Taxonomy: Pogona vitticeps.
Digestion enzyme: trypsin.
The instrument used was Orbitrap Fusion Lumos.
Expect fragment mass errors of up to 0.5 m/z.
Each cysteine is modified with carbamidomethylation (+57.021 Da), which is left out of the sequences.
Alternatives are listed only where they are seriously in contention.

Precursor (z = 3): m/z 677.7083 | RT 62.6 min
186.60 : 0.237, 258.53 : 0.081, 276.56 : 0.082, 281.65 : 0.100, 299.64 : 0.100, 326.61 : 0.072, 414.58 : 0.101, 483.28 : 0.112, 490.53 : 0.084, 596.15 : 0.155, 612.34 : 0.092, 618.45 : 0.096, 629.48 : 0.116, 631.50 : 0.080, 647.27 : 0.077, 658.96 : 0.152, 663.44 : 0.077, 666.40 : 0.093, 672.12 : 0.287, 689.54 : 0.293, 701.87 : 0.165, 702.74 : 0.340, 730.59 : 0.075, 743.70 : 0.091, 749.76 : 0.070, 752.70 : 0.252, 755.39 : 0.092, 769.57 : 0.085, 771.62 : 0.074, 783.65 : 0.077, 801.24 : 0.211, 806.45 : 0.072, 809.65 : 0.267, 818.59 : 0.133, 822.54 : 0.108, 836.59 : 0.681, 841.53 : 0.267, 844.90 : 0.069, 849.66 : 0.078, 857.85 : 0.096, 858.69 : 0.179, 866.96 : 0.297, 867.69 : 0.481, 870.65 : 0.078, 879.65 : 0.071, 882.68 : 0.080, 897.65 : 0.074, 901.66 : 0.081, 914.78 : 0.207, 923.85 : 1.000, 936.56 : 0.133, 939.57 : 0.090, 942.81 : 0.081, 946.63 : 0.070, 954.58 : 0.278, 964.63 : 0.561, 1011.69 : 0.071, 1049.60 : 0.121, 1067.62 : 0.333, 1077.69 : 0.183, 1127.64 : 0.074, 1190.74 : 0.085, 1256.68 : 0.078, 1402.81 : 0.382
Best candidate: GKLDNTPDLIKFAQTLEK
Probability: 0.99
Mods: none
Formula: C91H151N23O29
Calculated mass: 2030.1048 Da
Explained intensity: 60%
Bond coverage: 13 of 17
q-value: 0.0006
Protein: Isocitrate dehydrogenase [NADP] (IDH2, A0ABM5EYM7)
Protein positions: 381-398
Organism: Pogona vitticeps
Neutral mass: 2030.103 Da
Order not fixed by the main ion series: P7-D8, T15-K18
Explained peaks:
923.85	y16(2+)
836.59	y7
964.63	y8
1402.81	y12
1067.62	b10
866.96	y15(2+)
689.54	y6
954.58	b9
809.65	y14(2+)
841.53	b8
752.70	y13(2+)
914.78	y16-18(2+)
1077.69	y9
701.87	y12(2+)
596.15	y10(2+)
658.96	y17(3+)
936.56	b9-18
818.59	y7-18
1049.60	b10-18
629.48	b6
618.45	y5
612.34	b6-17
743.70	y13-18(2+)
1190.74	y10
771.62	b14(2+)
946.63	y8-18